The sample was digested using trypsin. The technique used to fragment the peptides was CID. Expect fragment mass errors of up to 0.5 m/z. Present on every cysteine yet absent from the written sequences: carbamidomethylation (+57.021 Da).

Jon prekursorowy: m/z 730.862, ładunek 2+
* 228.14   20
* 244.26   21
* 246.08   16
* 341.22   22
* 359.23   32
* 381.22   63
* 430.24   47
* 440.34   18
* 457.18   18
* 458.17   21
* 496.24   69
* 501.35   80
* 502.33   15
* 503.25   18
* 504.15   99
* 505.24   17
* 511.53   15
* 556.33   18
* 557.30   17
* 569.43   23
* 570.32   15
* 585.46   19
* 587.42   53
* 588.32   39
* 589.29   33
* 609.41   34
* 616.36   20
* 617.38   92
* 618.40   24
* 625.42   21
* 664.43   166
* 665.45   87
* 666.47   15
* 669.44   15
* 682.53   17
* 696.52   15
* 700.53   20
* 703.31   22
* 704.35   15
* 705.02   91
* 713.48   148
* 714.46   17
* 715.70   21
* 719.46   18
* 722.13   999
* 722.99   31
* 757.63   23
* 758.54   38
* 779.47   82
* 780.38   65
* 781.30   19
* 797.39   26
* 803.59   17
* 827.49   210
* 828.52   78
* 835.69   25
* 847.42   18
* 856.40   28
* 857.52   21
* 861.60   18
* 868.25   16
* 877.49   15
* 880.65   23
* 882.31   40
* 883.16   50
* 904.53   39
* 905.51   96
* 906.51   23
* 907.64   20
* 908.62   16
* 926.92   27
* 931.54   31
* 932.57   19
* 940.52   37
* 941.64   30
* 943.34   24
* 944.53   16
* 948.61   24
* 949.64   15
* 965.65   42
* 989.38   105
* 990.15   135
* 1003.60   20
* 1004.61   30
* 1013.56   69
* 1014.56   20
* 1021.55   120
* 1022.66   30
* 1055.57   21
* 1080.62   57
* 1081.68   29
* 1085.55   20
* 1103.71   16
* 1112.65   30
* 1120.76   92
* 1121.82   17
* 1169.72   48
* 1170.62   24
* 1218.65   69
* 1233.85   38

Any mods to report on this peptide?
Nope.

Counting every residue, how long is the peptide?
Residues: 12.

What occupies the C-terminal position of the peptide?
That is arginine (R).

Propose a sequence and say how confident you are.
QYNDLYYAALAR
Assignment confidence: 0.99

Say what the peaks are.
mz,ion
341.22,y3-H2O
359.23,y3
430.24,y4
501.35,y5
502.33,y5 isotope
504.15,b4-NH3
505.24,b4-NH3 isotope
616.36,b5-H2O
617.38,b5-NH3
618.40,b5-NH3 isotope
664.43,y6
665.45,y6 isotope
722.13,parent-H2O 2+
779.47,b6-H2O
797.39,b6
827.49,y7
828.52,y7 isotope
940.52,y8
943.34,b7-NH3
944.53,b7-NH3 isotope
1013.56,b8-H2O
1055.57,y9
1085.55,b9-NH3
1169.72,y10
1170.62,y10 isotope

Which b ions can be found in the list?
b6.